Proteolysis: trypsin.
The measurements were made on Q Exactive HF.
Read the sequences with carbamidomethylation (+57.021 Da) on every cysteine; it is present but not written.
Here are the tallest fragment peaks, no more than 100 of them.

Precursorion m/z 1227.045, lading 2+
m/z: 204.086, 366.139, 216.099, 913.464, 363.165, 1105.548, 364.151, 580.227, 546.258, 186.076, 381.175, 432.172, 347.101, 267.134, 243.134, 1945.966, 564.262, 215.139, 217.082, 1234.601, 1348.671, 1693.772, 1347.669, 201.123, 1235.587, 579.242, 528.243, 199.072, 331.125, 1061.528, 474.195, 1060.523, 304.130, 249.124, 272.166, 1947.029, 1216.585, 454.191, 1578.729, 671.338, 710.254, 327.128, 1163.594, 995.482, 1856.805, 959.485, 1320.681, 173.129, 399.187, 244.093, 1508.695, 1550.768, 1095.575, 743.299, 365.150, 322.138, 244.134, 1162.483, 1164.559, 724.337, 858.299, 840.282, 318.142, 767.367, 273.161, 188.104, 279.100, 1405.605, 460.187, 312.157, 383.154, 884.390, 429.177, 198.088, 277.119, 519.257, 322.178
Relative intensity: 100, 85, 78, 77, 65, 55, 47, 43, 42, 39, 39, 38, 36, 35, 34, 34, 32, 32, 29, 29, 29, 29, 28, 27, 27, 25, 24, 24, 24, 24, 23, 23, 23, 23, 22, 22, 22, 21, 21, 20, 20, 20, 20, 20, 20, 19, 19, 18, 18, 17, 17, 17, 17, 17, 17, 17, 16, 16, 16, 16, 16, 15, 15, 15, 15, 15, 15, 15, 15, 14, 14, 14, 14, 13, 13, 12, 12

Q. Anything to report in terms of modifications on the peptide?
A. Nope.

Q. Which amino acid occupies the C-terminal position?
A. Phenylalanine, written F.

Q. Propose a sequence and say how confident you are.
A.
1. ELSSFIDKGQELCADYSENTF (prob. 0.99)

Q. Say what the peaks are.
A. y3-H2O 363.165, b10 1105.548, y3-NH3 364.151, y5-NH3 580.227, b5-H2O 546.258, y3 381.175, int. SENT 432.172, int. CAD 347.101, y2 267.134, b2 243.134, b5 564.262, a2 215.139, b11 1234.601, b12 M+1 1348.671, b15 1693.772, b12 1347.669, y5-H2O 579.242, int. SEN 331.125, int. SSF-H2O 304.130, y2-H2O 249.124, b11-H2O 1216.585, b14 1578.729, b16 1856.805, b9-H2O 959.485, b4-H2O 399.187, y6-NH3 743.299, int. SSF 322.138, y7-NH3 858.299, int. LCAD 460.187, b3-H2O 312.157

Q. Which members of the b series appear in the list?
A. b2, b5, b10, b11, b12, b14, b15 and b16.

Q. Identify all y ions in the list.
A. y2 and y3.

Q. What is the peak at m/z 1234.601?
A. The annotation at m/z 1234.601 is b11, which stands for the first 11 residues (ELSSFIDKGQE), charge 1+.